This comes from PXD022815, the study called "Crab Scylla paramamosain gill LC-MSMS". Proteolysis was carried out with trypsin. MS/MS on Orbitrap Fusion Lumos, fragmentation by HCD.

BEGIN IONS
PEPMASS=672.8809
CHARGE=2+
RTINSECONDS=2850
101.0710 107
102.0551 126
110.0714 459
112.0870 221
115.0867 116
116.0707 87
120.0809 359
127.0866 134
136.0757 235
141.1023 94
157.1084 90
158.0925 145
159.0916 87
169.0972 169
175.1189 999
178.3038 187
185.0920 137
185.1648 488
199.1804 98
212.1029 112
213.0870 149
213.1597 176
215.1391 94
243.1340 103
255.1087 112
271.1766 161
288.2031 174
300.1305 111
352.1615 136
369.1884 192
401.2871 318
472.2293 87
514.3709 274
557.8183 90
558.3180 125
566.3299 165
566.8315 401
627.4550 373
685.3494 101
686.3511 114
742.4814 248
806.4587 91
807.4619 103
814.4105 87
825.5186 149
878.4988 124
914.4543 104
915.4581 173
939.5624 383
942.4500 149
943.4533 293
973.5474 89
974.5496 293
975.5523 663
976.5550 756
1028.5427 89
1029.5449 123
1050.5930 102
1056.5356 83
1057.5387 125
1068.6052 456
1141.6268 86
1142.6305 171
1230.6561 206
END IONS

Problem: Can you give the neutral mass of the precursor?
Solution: 1343.747 Da, obtained as 2 × (m/z − 1.00728).

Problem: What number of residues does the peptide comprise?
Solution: Peptide length = 11 residues.

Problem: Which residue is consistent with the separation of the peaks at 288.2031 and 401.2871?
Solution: That is a gap of 113.0840, so it matches leucine or isoleucine (L/I) (residue mass 113.0841).

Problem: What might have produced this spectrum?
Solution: VLENM[Oxidation]DLLLIR 99%

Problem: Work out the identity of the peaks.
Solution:
immonium E	102.0551
immonium R-NH3	112.0870
y1-H2O	157.1084
y1-NH3	158.0925
y1	175.1189
a2	185.1648
b2	213.1597
y2-NH3	271.1766
y2	288.2031
y3	401.2871
y4	514.3709
y5	627.4550
y6	742.4814
y7-CH4SO	825.5186
y8-CH4SO	939.5624
y9-CH4SO	1068.6052

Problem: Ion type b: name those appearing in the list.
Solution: b2.